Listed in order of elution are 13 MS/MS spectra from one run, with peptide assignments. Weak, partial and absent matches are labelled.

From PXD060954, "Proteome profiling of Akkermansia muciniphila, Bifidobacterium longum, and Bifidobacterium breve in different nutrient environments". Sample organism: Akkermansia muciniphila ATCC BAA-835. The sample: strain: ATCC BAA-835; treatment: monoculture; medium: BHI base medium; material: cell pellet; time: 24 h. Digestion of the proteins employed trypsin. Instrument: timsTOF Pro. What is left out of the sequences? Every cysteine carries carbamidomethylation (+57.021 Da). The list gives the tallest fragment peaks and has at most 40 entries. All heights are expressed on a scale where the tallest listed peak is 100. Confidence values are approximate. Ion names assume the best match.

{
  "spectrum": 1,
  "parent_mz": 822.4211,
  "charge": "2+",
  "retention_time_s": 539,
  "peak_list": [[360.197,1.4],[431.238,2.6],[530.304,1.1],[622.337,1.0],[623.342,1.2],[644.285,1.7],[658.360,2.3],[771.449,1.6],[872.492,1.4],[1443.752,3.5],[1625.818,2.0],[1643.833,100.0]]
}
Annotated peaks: y3 at 360.197, y4 at 431.238, y5 at 530.304, y6 at 658.360, y7 at 771.449, y8 at 872.492, y11++ at 622.337, y13 at 1443.752, b6 at 644.285, precursor at 1643.833
Ranked matches: {"AEAEKDQTIQVANAR": 0.90}
Monoisotopic mass: 1642.8275 Da | Mass error: +0.1 ppm | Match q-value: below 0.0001 | Species: Akkermansia muciniphila | Order not shown by the fragments: A1-E2, A3-E4, K5-D6, N13-R15

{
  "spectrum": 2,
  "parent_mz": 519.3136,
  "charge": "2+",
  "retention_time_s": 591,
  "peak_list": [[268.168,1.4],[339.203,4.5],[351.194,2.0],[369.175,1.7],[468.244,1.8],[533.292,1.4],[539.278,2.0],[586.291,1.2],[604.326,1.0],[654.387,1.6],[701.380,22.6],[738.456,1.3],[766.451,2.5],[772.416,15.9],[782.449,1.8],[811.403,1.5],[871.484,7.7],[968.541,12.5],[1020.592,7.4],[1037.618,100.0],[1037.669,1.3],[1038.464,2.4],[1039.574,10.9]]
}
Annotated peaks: y6 at 654.387, y7 at 782.449, b7 at 766.451, b6-H2O++ at 339.203, precursor at 1037.618
Ranked matches: {"RVQTPLAPR": 0.90}
Monoisotopic mass: 1036.6142 Da | Mass error: -1.5 ppm | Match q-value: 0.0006 | Species: Akkermansia muciniphila | Order not shown by the fragments: R1-V2, T4-A7, P8-R9

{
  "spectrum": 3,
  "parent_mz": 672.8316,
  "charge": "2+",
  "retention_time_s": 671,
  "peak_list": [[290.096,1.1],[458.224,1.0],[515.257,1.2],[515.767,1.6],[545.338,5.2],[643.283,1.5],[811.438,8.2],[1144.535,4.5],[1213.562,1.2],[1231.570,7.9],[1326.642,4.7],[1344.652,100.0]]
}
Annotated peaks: y5 at 545.338, y7 at 811.438, y9++ at 515.257, y10 at 1144.535, y11 at 1231.570, y11-H2O at 1213.562, precursor at 1344.652, int. SDS at 290.096
Ranked matches: {"LSDSMHEGTVLR": 0.90}
Monoisotopic mass: 1343.6503 Da | Mass error: -1.3 ppm | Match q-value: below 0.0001 | Species: Akkermansia muciniphila | Order not shown by the fragments: S4-M5, H6-E7, G8-R12

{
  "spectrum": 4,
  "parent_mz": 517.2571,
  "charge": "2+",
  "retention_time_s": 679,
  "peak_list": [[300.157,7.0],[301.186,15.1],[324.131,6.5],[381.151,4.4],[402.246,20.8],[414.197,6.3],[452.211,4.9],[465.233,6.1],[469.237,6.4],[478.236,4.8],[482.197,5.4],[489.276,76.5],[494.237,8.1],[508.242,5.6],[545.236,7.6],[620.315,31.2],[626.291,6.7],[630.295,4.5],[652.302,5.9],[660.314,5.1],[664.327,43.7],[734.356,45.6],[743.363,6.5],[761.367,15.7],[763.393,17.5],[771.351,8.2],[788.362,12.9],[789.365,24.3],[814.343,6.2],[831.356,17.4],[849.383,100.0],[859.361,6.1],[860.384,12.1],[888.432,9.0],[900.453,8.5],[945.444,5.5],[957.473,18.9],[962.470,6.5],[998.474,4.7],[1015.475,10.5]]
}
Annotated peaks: y4 at 402.246, y5 at 489.276, y6 at 620.315, y7 at 734.356, y8 at 849.383, y9 at 962.470, b3 at 300.157, b4 at 414.197, b5 at 545.236, b8 at 788.362, y9-NH3 at 945.444
Ranked matches: {"ALDNMSGVAR": 0.99}
Monoisotopic mass: 1032.5022 Da | Mass error: -2.5 ppm | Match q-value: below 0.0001 | Species: Akkermansia muciniphila | Order not shown by the fragments: G7-V8, A9-R10
Likely also present: TGDAHLGHVFTDGPK [z=3] - y3 at 301.186, b5 at 482.197, b7 at 652.302, y6 at 664.327, y7 at 763.393, b8 at 789.365, b9 at 888.432, y8 at 900.453, y9 at 957.473

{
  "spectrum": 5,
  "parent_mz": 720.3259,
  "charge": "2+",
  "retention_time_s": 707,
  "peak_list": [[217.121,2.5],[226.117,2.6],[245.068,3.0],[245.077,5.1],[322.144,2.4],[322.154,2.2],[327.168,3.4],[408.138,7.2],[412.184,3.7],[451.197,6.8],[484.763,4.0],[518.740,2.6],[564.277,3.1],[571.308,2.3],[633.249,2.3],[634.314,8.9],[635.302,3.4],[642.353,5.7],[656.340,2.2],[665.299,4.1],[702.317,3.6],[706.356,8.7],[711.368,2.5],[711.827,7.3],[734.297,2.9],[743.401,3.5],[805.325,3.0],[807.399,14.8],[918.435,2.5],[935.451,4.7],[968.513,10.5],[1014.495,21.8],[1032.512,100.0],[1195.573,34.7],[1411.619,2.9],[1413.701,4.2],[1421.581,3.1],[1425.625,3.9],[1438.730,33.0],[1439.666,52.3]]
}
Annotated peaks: y2 at 322.154, y3 at 451.197, y4 at 564.277, y6 at 706.356, y7 at 807.399, y8 at 935.451, y9 at 1032.512, y10 at 1195.573, b2 at 245.077, b3 at 408.138, b5 at 633.249, b6 at 734.297, b7 at 805.325, y6-CH4SO at 642.353, y7-CH4SO at 743.401, y8-NH3 at 918.435, y9-CH4SO at 968.513, y9-H2O at 1014.495, int. PQ at 226.117
Ranked matches: {"DEYPQTAAIEM[+15.9949]R": 0.99}
Monoisotopic mass: 1438.6398 Da | Mass error: -1.8 ppm | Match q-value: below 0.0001 | Species: Akkermansia muciniphila | Order not shown by the fragments: D1-E2, M11-R12

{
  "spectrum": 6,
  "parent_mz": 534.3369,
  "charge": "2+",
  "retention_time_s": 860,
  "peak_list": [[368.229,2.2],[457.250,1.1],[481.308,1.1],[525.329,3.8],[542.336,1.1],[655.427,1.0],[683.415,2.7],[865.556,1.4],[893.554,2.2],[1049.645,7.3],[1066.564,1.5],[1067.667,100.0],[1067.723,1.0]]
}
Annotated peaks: b4 at 457.250, b6 at 683.415, b8 at 893.554, y3-NH3 at 368.229, y4-NH3 at 481.308, a6 at 655.427, a8 at 865.556, precursor-H2O++ at 525.329, precursor at 1067.667
Ranked matches: {"RTQAILPLR": 0.90}
Monoisotopic mass: 1066.6611 Da | Mass error: -1.7 ppm | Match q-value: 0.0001 | Species: Akkermansia muciniphila | Order not shown by the fragments: R1-A4, P7-L8

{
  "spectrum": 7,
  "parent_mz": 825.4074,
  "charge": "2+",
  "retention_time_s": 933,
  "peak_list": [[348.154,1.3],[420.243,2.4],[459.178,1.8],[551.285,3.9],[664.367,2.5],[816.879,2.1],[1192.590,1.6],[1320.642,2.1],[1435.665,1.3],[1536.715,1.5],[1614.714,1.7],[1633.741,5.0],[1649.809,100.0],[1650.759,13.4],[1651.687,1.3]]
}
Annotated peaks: precursor at 1649.809
Ranked matches: {"KGDQPASLSVEDFTR": 0.60}
Likely also present: NTDQGENDIIMSVSK [z=2] - y4 at 420.243, y5 at 551.285, y6 at 664.367, y11 at 1192.590, y12 at 1320.642, y13 at 1435.665, y14 at 1536.715

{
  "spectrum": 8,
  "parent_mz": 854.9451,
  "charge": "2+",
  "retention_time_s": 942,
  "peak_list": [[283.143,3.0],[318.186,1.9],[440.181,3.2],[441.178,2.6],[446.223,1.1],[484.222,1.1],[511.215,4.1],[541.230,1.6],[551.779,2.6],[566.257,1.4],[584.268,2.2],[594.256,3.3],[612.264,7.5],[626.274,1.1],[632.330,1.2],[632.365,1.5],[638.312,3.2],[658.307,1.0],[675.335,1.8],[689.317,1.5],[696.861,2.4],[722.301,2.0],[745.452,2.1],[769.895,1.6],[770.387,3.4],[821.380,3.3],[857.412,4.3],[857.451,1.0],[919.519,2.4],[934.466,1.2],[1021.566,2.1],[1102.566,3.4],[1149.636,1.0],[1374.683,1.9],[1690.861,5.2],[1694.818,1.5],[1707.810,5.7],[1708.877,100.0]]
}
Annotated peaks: y5 at 632.365, y6 at 745.452, y8 at 919.519, y11++ at 632.330, y13++ at 769.895, b3 at 318.186, b6 at 689.317, y12-NH3 at 1374.683, precursor at 1708.877
Ranked matches: {"GLFQDQTSSLSEIKR": 0.90}
Monoisotopic mass: 1707.8792 Da | Mass error: -2.1 ppm | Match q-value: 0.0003 | Species: Akkermansia muciniphila | Order not shown by the fragments: G1-L2, D5-Q6, S11-R15

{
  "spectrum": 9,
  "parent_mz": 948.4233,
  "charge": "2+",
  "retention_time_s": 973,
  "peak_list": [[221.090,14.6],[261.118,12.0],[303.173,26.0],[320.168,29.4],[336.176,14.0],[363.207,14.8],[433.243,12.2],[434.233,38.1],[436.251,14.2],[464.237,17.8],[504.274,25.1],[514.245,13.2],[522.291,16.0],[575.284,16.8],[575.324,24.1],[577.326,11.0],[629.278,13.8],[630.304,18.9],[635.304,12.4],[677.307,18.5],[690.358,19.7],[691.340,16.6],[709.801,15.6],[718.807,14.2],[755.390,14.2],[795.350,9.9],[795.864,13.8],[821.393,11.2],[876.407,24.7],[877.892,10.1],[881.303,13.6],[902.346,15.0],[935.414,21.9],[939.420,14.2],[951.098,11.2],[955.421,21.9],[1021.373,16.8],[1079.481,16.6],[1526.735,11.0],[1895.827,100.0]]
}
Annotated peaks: y2 at 303.173, y13++ at 795.864, b6 at 575.324, b7 at 690.358, precursor-H2O++ at 939.420
Ranked matches: {"AAYGVLDEDSM[+15.9949]VYYQR": 0.90}
Monoisotopic mass: 1894.8407 Da | Mass error: -4.6 ppm | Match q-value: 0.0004 | Species: Akkermansia muciniphila | Order not shown by the fragments: A1-Y3, G4-L6, E8-Y14, Q15-R16

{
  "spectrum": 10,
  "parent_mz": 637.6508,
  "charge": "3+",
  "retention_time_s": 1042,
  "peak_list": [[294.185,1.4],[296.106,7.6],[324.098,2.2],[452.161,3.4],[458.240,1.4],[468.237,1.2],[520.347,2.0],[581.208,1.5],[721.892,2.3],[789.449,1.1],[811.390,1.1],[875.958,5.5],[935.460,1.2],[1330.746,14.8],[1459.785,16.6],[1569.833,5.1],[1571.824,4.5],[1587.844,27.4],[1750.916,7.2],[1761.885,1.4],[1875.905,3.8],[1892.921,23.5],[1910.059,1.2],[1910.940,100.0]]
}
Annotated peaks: y2 at 294.185, y4 at 520.347, y7 at 789.449, y12 at 1330.746, y13 at 1459.785, y14 at 1587.844, y15 at 1750.916, y15++ at 875.958, b2 at 324.098, b3 at 452.161, b4 at 581.208, y13-NH3++ at 721.892, y14-H2O at 1569.833, a2 at 296.106, precursor at 1910.940
Ranked matches: {"CYQEGQTVRPGDLLFK": 0.90}
Monoisotopic mass: 1909.9356 Da | Mass error: -2.6 ppm | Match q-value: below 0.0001 | Species: Akkermansia muciniphila | Order not shown by the fragments: G5-R9, P10-D12, F15-K16

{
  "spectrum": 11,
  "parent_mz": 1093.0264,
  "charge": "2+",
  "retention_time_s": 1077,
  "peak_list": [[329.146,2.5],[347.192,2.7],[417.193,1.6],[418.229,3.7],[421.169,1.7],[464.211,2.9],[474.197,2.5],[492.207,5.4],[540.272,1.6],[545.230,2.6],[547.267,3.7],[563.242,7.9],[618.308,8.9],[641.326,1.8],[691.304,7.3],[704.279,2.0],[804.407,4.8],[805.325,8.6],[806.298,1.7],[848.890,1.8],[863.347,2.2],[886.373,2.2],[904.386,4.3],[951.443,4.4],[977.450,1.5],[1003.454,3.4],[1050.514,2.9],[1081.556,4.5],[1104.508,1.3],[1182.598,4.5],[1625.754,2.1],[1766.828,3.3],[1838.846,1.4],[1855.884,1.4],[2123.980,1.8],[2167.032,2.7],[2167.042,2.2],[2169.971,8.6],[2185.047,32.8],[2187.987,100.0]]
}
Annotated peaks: y4 at 540.272, y5 at 641.326, y9 at 1081.556, y10 at 1182.598, y17 at 1855.884, b4 at 417.193, b7 at 704.279, b8 at 805.325, b9 at 904.386, b10 at 1003.454, b11 at 1104.508, y17-NH3 at 1838.846, b9-H2O at 886.373, precursor at 2185.047
Ranked matches: {"SEISDGDTVVTPETITTYTR": 0.90}
Monoisotopic mass: 2184.0434 Da | Mass error: -2.4 ppm | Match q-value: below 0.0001 | Species: Akkermansia muciniphila | Order not shown by the fragments: S1-I3, D5-D7, P12-I15, T17-R20

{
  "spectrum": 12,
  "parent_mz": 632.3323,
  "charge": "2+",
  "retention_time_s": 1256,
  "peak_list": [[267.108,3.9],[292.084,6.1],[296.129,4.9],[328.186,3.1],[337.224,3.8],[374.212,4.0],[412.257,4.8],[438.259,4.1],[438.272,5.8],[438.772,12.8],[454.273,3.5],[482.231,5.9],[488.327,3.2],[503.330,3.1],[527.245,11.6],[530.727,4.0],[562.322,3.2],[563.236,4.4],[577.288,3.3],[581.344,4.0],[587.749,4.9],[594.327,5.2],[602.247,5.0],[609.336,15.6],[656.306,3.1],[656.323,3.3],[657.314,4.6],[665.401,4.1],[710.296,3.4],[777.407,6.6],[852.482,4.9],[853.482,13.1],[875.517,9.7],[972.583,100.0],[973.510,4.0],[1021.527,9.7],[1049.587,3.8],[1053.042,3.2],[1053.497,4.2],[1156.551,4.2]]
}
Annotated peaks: y5 at 665.401, y7++ at 438.272, y8 at 972.583, b2 at 292.084
Ranked matches: {"MCPPLYLTIR": 0.80}

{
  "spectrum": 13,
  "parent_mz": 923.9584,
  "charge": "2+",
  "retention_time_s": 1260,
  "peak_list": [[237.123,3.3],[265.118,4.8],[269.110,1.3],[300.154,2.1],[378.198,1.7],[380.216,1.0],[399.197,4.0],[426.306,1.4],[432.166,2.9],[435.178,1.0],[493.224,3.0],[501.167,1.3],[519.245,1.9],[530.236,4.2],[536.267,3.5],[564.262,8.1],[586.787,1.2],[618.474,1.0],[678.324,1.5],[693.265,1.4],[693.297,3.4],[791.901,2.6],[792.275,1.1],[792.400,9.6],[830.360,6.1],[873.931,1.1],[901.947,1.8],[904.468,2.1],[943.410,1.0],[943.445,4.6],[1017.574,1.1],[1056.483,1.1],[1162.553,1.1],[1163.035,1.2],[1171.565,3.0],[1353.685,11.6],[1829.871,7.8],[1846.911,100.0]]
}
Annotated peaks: y3 at 399.197, y4 at 530.236, y5 at 693.297, y6 at 830.360, y7 at 943.445, y13++ at 791.901, b2 at 265.118, b3 at 378.198, b4 at 493.224, b5 at 564.262, b8 at 904.468, b9 at 1017.574, a2 at 237.123, a5 at 536.267, precursor at 1846.911, int. IDA at 300.154, int. HYM at 432.166
Ranked matches: {"TYIDALNIIHYMHDK": 0.99}
Monoisotopic mass: 1845.9084 Da | Mass error: -3.3 ppm | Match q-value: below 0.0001 | Species: Akkermansia muciniphila | Order not shown by the fragments: T1-Y2, L6-I8, H13-K15